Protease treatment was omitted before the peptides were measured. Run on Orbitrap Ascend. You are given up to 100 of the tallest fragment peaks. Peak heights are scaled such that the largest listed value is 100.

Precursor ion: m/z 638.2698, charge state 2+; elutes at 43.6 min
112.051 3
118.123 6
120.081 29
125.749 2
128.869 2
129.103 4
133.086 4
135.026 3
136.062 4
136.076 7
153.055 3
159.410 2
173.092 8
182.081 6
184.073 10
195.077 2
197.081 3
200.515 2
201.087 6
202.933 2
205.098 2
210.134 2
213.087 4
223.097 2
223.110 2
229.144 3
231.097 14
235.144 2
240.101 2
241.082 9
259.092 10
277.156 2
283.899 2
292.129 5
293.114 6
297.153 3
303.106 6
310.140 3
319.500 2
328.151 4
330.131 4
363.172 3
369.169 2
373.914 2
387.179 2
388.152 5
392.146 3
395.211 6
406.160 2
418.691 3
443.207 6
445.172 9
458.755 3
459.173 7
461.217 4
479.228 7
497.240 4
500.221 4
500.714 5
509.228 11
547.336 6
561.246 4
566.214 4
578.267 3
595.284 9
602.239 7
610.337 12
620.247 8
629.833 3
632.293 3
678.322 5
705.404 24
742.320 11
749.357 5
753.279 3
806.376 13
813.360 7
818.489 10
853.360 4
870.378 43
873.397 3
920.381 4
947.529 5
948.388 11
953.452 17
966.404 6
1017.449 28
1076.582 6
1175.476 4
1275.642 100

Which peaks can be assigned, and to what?
182.081 (y1), 310.140 (y2), 595.284 (y4), 742.320 (y5), 813.360 (y6), 870.378 (y7), 1017.449 (y8), 509.228 (y8²⁺), 259.092 (b2), 406.160 (b3), 966.404 (b8), 292.129 (y2-H2O), 293.114 (y2-NH3), 678.322 (y5-CH4SO), 749.357 (y6-CH4SO), 806.376 (y7-CH4SO), 853.360 (y7-NH3), 953.452 (y8-CH4SO), 500.221 (y8-H2O²⁺), 500.714 (y8-NH3²⁺), 241.082 (b2-H2O), 388.152 (b3-H2O), 445.172 (b4-H2O), 948.388 (b8-H2O), 231.097 (a2), 561.246 (internal-M(ox)REQ), 120.081 (immonium F), 136.076 (immonium Y)

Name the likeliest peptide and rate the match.
EEFGAM(ox)REQY (99%)
Apparently also in the isolation window: AEEEIGTPRKF (2+), giving 201.087 (b2), 330.131 (b3), 459.173 (b4), 547.336 (y4), 705.404 (y6), 818.489 (y7), 947.529 (y8), 1076.582 (y9)